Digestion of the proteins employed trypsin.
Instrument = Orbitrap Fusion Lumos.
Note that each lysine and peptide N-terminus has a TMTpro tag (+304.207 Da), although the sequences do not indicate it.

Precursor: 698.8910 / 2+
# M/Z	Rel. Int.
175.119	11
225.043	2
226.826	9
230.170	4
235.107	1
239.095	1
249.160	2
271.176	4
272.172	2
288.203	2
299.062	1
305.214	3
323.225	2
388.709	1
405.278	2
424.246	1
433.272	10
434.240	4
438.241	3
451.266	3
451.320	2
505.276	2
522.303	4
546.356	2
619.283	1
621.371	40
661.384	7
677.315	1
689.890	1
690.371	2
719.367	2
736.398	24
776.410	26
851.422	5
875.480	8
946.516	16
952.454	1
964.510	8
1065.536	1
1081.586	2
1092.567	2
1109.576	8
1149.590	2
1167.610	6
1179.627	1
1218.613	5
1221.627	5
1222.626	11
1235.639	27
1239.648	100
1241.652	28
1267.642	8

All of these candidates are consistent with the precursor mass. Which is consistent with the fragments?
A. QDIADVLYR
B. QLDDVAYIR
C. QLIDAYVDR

B, QLDDVAYIR. Matched b and y ions stand at 7 for A, 15 for B and 5 for C.

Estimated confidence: 99%
Interpreted peaks:
* 175.119 = y1
* 288.203 = y2
* 451.266 = y3
* 522.303 = y4
* 621.371 = y5
* 736.398 = y6
* 851.422 = y7
* 964.510 = y8
* 433.272 = b1
* 546.356 = b2
* 661.384 = b3
* 776.410 = b4
* 875.480 = b5
* 946.516 = b6
* 1109.576 = b7
* 271.176 = y2-NH3
* 434.240 = y3-NH3
* 505.276 = y4-NH3
* 719.367 = y6-NH3
* 405.278 = a1
* 1081.586 = a7
* 689.890 = precursor-H2O^2+
* 690.371 = precursor-NH3^2+
* 235.107 = int. AY
* 305.214 = intact tag